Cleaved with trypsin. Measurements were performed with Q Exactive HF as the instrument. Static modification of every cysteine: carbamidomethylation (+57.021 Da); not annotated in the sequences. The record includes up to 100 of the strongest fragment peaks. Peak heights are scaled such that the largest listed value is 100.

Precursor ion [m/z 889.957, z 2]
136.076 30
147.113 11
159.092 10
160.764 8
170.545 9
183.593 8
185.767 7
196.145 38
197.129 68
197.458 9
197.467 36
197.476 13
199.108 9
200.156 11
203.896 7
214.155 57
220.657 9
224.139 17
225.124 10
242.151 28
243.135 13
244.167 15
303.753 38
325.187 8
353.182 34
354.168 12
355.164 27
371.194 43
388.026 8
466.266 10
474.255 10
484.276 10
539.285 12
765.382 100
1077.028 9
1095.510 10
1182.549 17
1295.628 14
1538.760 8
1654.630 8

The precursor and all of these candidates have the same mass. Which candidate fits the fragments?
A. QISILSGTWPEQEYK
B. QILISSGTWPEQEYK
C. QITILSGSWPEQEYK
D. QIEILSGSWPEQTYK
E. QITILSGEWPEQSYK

D, QIEILSGSWPEQTYK. Matched b and y ions by option: 2 for A, 2 for B, 2 for C, 9 for D and 2 for E.

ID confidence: secure, 99%
Annotation: 147.11 = y1, 539.29 = y4, 765.38 = y6, 1095.51 = y9, 1182.55 = y10, 1295.63 = y11, 242.15 = b2, 371.19 = b3, 484.28 = b4, 224.14 = b2-H2O, 225.12 = b2-NH3, 353.18 = b3-H2O, 354.17 = b3-NH3, 466.27 = b4-H2O, 214.16 = a2, 243.14 = internal-IE, 355.16 = internal-PEQ, 136.08 = imm(Y), 159.09 = imm(W)